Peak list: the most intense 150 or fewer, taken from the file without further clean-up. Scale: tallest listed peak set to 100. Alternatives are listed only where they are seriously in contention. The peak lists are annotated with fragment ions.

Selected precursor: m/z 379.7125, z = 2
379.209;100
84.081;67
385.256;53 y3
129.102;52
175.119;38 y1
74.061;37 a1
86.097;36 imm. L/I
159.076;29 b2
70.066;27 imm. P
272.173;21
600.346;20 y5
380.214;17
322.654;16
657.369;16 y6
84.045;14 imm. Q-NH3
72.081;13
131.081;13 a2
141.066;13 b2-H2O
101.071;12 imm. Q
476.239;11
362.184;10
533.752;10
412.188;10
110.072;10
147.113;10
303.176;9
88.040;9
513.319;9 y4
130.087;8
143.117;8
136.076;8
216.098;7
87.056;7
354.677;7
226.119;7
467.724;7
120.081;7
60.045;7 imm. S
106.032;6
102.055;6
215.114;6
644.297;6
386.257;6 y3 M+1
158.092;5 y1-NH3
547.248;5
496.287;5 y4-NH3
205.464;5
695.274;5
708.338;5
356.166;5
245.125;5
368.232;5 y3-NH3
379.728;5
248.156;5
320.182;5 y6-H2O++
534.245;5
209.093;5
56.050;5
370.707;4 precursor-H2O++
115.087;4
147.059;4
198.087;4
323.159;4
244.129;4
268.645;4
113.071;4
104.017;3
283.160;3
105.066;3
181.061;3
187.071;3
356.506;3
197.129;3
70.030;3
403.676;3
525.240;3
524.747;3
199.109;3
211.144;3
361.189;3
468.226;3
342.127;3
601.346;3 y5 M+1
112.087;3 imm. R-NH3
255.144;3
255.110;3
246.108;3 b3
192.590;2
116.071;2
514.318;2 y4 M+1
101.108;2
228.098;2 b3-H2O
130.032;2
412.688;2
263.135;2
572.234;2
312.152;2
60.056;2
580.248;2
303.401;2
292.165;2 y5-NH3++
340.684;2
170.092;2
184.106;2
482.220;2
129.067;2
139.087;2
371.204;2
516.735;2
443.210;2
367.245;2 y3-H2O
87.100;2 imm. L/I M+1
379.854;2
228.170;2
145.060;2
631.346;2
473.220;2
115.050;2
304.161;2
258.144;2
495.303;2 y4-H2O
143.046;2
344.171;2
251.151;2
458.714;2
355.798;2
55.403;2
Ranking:
1. TGSQPLR (98%)
Formula: C31H55N11O11 | Calculated mass: 757.4083 Da | Matched intensity: 36% | Source protein: DNA-directed RNA polymerase III subunit RPC3 (POLR3C, Q9BUI4) | Residues: 31-37

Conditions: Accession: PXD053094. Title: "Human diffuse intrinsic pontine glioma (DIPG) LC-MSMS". In terms of species, the sample is from Homo sapiens. The peptides come from proteins digested with trypsin. Instrument: Q Exactive HF, HCD.